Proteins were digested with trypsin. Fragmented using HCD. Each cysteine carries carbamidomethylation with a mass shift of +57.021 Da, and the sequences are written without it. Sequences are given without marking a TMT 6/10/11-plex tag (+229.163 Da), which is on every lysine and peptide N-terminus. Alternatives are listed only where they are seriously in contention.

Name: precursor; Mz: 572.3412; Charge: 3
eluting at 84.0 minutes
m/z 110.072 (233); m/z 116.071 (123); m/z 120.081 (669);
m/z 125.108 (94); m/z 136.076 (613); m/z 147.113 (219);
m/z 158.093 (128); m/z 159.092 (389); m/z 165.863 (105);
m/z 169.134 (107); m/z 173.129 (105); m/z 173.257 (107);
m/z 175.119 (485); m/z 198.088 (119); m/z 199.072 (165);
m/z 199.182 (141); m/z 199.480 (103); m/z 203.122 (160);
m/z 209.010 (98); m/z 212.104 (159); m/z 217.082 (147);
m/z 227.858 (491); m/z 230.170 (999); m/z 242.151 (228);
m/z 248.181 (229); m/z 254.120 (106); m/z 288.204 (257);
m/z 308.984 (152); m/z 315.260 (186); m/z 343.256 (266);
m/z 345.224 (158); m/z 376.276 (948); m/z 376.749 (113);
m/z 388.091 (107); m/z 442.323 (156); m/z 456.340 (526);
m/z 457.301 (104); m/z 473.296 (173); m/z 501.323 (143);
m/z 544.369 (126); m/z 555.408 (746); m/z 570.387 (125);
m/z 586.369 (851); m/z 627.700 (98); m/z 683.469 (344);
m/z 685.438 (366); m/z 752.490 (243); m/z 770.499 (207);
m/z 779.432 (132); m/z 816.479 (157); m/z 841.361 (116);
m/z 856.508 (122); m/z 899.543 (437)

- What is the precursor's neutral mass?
  First m/z − 1.00728, then × 3: 1714.002 Da.

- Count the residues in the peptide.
  14 residues in total.

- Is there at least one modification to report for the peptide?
  No, none.

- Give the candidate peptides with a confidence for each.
  ILVQSEMVGAIIGR
Assignment confidence: 0.99

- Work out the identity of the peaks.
  158.093 y1-NH3, 175.119 y1, 230.170 tag ion, 242.151 int GAI, 315.260 a1, 343.256 b1, 345.224 y3, 456.340 b2, 555.408 b3, 586.369 y6, 683.469 b4, 685.438 y7, 752.490 b5-H2O, 770.499 b5, 816.479 y8, 899.543 b6

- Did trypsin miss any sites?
  No missed cleavages.